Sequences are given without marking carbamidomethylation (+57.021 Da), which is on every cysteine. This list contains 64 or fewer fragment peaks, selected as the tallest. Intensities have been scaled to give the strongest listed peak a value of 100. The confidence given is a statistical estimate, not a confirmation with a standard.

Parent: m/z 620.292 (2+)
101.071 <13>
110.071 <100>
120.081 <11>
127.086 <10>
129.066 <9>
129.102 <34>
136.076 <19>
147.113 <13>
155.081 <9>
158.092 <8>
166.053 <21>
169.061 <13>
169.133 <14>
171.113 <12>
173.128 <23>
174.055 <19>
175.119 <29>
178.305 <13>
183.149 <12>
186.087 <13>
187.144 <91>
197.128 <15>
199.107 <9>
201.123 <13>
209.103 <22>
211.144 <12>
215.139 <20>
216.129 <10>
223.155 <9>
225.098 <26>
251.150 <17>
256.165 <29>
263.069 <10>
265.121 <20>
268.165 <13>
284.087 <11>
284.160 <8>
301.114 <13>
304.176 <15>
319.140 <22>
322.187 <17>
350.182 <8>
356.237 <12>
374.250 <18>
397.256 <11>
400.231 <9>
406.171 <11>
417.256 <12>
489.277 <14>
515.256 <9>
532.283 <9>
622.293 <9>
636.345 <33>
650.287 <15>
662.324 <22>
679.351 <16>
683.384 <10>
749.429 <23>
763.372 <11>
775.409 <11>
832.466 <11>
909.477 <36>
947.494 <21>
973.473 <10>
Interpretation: GQDM[Oxidation]LFDAK[Carbamyl]R, high
Elemental formula: C51H82N16O18S | Calculated mass: 1238.5714 Da | Share of listed intensity explained: 18% | Backbone bonds with an ion: 6 of 9 | Protein: ATP synthase subunit b (O3P69_016111, A0AAW0TA60) | Residues: 254-263 | Taxon: Scylla paramamosain
Fragment ions: 101.071 -> Imm-Q; 120.081 -> Imm-F; 158.092 -> a2; 169.061 -> b2-NH3; 175.119 -> y1; 186.087 -> b2; 284.087 -> b3-NH3; 301.114 -> b3; 400.231 -> y3-NH3; 417.256 -> y3; 515.256 -> y4-NH3; 532.283 -> y4; 662.324 -> y5-NH3; 679.351 -> y5; 775.409 -> y6-NH3

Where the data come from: Species: Scylla paramamosain. Peptides were produced with trypsin as the protease. Measured on Orbitrap Fusion Lumos (HCD).